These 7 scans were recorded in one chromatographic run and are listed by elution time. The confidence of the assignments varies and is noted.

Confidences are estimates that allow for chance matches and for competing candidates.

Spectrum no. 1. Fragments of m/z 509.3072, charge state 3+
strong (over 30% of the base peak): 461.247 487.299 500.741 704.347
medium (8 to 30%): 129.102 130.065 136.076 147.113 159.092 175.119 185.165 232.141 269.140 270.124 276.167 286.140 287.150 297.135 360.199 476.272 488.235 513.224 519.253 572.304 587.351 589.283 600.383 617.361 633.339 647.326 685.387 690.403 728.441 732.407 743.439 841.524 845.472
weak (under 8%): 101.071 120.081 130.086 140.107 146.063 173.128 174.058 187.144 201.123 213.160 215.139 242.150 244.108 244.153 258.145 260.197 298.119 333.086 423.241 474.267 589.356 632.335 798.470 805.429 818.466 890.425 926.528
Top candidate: KVN(+0.98)GTAIIQLPSKR [0.85] or other [0.15]
Modified residues: deamidation on N3; Theoretical neutral mass: 1524.8988 Da; Error: +0.7 ppm; Explained intensity: 19%; Cleavages seen: 6 of 13; Protein match: Large ribosomal subunit protein uL2m (MRPL2, Q5T653); Position in protein: 219-232; Residues whose order the peaks leave open: K1-A6, P11-K13
Explained peaks:
487.30 → y4+
685.39 → b7+
728.44 → y6+
175.12 → y1+
600.38 → y5+
841.52 → y7+
690.40 → y13-H2O++
572.30 → b6+
798.47 → b8+
244.15 → y4++
926.53 → b9+
101.07 → immonium Q

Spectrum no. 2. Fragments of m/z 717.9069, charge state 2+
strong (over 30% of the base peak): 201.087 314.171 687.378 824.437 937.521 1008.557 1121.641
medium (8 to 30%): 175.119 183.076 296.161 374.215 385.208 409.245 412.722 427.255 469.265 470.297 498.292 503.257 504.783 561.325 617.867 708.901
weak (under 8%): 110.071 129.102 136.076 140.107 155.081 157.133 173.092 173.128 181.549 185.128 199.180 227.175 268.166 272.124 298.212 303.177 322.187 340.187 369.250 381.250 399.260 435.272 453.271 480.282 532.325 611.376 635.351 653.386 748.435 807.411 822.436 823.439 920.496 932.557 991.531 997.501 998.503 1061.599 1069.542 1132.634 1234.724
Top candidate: EAILAIHK(+56.03)EAQR [0.90]
Modified residues: propionylation on K8; Theoretical neutral mass: 1433.7991 Da; Error: +0.1 ppm; Explained intensity: 92%; Cleavages seen: 11 of 11; Protein match: Alpha-actinin-4 (ACTN4, O43707); Position in protein: 585-596; Residues whose order the peaks leave open: none
Explained peaks:
824.44 → y6+
1008.56 → y8+
937.52 → y7+
314.17 → b3+
1121.64 → y9+
201.09 → b2+
687.38 → y5+
412.72 → y6++
561.33 → y9++
708.90 → precursor-H2O++
385.21 → internal K(+56.03)EA
498.29 → b5+
503.26 → y4+
504.78 → y8++
175.12 → y1+
374.22 → y3+
617.87 → y10++
427.26 → b4+
469.27 → y7++
409.25 → b4-H2O+
296.16 → b3-H2O+
470.30 → a5+
183.08 → b2-H2O+
298.21 → internal AIL
480.28 → b5-H2O+
173.09 → a2+
322.19 → internal HK(+56.03)
748.44 → b7+
185.13 → internal AI
110.07 → immonium H
303.18 → y2+
1234.72 → y10+
807.41 → y6-NH3+
653.39 → y11++
157.13 → internal AI-CO
399.26 → a4+
227.18 → internal IL
932.56 → b8+
1061.60 → b9+
611.38 → b6+
369.25 → internal AILA
199.18 → internal IL-CO
1132.63 → b10+
435.27 → internal IHK(+56.03)
991.53 → y8-NH3+
920.50 → y7-NH3+

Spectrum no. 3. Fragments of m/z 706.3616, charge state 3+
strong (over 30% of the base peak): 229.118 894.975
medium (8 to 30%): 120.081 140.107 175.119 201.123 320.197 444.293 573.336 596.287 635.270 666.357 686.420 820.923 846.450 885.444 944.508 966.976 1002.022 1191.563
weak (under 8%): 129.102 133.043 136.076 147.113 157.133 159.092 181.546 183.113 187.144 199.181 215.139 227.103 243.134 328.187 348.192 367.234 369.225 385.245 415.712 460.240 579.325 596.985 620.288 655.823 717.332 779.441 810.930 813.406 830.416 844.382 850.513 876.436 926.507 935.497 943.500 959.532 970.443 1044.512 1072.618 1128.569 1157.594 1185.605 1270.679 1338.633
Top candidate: K(+56.03)YEGGRELSDFISYLQR [0.85] or other [0.15]
Modified residues: propionylation on K1; Theoretical neutral mass: 2116.0589 Da; Error: +1.9 ppm; Explained intensity: 28%; Cleavages seen: 9 of 16; Protein match: Protein disulfide-isomerase A3 (PDIA3, P30101); Position in protein: 466-482; Residues whose order the peaks leave open: G4-L8, S9-D10, Y14-Q16
Explained peaks:
885.44 → y15++
666.36 → y5+
320.20 → a2+
966.98 → y16++
175.12 → y1+
120.08 → immonium F
820.92 → y14++
1191.56 → b10+
596.29 → b10++
779.44 → y6+
926.51 → y7+
1338.63 → b11+
136.08 → immonium Y
579.33 → y4+
348.19 → b2+
157.13 → a1+
1128.57 → y9+

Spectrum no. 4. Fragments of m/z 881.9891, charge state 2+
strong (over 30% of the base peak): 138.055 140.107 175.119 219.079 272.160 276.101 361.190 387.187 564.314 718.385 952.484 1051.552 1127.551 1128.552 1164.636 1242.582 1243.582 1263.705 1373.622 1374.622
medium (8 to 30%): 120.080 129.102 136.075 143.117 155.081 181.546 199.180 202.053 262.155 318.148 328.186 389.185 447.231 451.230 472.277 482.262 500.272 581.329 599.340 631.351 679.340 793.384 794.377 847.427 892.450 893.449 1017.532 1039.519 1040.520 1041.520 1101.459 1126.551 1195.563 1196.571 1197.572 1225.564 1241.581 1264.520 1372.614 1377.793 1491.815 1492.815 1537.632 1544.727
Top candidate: SK(+56.03)DIVLVAYSALGSQR [0.90]
Modified residues: propionylation on K2; Theoretical neutral mass: 1761.9625 Da; Error: +0.7 ppm; Explained intensity: 37%; Cleavages seen: 10 of 15; Residues whose order the peaks leave open: S1-K2, A8-Y9, A11-L12, G13-Q15
Explained peaks:
952.48 → y9+
387.19 → b3+
1164.64 → y11+
1051.55 → y10+
1263.71 → y12+
175.12 → y1+
718.39 → y7+
272.16 → b2+
500.27 → b4+
1492.82 → y14+ M+1
599.34 → b5+
1491.82 → y14+
447.23 → y4+
136.08 → immonium Y
472.28 → a4+
631.35 → y6+
328.19 → internal DIV
581.33 → b5-H2O+
482.26 → b4-H2O+

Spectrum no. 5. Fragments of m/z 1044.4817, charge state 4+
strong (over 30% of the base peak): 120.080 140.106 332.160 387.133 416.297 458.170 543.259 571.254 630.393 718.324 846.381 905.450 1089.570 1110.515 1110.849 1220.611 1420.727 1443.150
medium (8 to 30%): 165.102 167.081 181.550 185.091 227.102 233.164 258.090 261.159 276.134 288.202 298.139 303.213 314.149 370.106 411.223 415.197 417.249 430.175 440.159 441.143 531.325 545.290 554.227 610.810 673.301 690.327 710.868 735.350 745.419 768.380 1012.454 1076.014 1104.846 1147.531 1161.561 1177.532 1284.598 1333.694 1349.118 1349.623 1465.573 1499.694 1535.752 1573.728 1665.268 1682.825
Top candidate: C(+57.02)PEALFQPSFLGMESC(+57.02)GIHETTFNSIMK(+57.02)C(+57.02)DVDIRK [0.65] or C(+57.02)PEALFQPSFLGMESC(+57.02)GIHETTFNSIM(+57.02)KC(+57.02)DVDIRK [0.10] or other [0.25]
Same sequence; the site is what is uncertain.
Explained peaks (best match):
416.30 → y3+
458.17 → b4+
846.38 → b7+
571.25 → b5+
1110.85 → y28+++ M+1
387.13 → b3+
120.08 → immonium F
905.45 → y7+
718.32 → b6+
1443.15 → y24++
332.16 → internal PSF
543.26 → a5+
630.39 → y5+
1110.52 → y28+++
298.14 → internal PEA
1349.62 → y22++ M+1
1535.75 → y12+
276.13 → internal FQ
314.15 → internal PSF-H2O
531.33 → y4+
258.09 → b2+
745.42 → y6+
1665.27 → y28++
185.09 → internal PS
1284.60 → y21++
167.08 → internal PS-H2O
1012.45 → b9-H2O+
690.33 → a6+
411.22 → internal PEAL
1499.69 → y25++
430.18 → a4+
1076.01 → y17++
261.16 → internal LF
1177.53 → b10+
768.38 → y12++
233.16 → internal LF-CO
303.21 → y2+
227.10 → internal PE
1349.12 → y22++
1682.83 → y13+
440.16 → b4-H2O+

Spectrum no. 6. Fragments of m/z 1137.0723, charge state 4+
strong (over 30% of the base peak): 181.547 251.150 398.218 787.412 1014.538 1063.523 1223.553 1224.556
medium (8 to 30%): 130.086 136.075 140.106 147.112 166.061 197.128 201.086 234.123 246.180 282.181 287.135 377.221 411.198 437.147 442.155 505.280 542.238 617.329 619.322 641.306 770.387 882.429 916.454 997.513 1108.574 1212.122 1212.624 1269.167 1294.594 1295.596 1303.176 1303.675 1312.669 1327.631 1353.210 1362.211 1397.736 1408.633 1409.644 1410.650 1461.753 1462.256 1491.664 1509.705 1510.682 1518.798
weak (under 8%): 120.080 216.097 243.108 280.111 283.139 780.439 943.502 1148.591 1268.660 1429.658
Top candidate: IHFPLATYAPVISAEK(+57.02)AYHEQLSVAEITNAC(+57.02)FEPANQMVK [0.45] or IHFPLATYAPVISAEKAYH(+57.02)EQLSVAEITNAC(+57.02)FEPANQMVK [0.10] or IHFPLATYAPVISAE(+57.02)KAYHEQLSVAEITNAC(+57.02)FEPANQMVK [0.05] or IHFPLATYAPVISAEKAYHE(+57.02)QLSVAEITNAC(+57.02)FEPANQMVK [0.05] or other [0.35]
Same sequence; the site is what is uncertain.
Explained peaks (best match):
398.22 → b3+
787.41 → y7+
251.15 → b2+
1224.56 → y10+ M+1
1223.55 → y10+
1014.54 → b9+
1063.52 → y9+
1303.68 → b23-H2O++
1462.26 → b26++
1212.62 → b21++
916.45 → y8+
1295.60 → y11+ M+1
1353.21 → b24-H2O++
1294.59 → y11+
411.20 → internal PANQ
1397.74 → b25++
1269.17 → b22++
1410.65 → y12+ M+2
246.18 → y2+
282.18 → internal PLA
1312.67 → b23++
1409.64 → y12+ M+1
377.22 → y3+
147.11 → y1+
201.09 → internal AE
287.14 → internal TNA
542.24 → internal PANQM
617.33 → internal PLATYA
1362.21 → b24++
619.32 → y5+
1408.63 → y12+
136.08 → immonium Y
770.39 → y7-NH3+
505.28 → y4+
130.09 → y1-NH3+
437.15 → internal C(+57.02)FE
1491.66 → y13-H2O+
197.13 → internal PV
1518.80 → b27++
641.31 → internal PANQMV
780.44 → b7+
283.14 → internal PAN
216.10 → internal TN
243.11 → internal NQ
120.08 → immonium F
1148.59 → b20++
943.50 → b8+

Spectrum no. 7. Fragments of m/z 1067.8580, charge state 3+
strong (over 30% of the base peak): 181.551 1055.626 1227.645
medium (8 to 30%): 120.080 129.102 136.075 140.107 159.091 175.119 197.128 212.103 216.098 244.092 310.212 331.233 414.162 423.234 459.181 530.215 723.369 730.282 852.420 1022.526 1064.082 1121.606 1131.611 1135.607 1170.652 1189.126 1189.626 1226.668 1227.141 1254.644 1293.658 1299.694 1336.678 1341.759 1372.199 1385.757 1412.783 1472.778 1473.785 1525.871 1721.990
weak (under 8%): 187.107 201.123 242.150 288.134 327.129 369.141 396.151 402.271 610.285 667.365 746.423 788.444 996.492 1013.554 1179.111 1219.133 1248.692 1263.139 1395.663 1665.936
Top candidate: NTDQASMPDNTAAQK(+57.02)VSHLLGINVTDFTR [0.65] or other [0.35]
Explained peaks:
1227.65 → y22++
1336.68 → y24++
1022.53 → y9+
1135.61 → y10+
1473.79 → y13+ M+1
1472.78 → y13+
216.10 → b2+
1121.61 → y20++
1372.20 → y25++
175.12 → y1+
530.22 → b5+
423.23 → y3+
852.42 → y7+
1385.76 → y12+
120.08 → immonium F
730.28 → b7-H2O+
459.18 → b4+
327.13 → internal PDN
1219.13 → y22-NH3++
1248.69 → y11+
1179.11 → y21++

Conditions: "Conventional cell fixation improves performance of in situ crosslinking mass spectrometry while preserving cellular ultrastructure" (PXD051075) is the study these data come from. The study covers Escherichia coli and Homo sapiens. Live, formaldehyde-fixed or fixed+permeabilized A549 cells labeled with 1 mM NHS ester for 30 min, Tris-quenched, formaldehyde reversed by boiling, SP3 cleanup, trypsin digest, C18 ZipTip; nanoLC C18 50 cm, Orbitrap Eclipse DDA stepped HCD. Sample conditions: strain: A549; material: cells; treatment: no fixation; dose: 1 mM labeling reagent; time: 30 min labeling; medium: Ham's F-12K with 10% FBS. The peptides result from digestion with trypsin. The spectra come from Orbitrap Eclipse, and fragmentation was by HCD.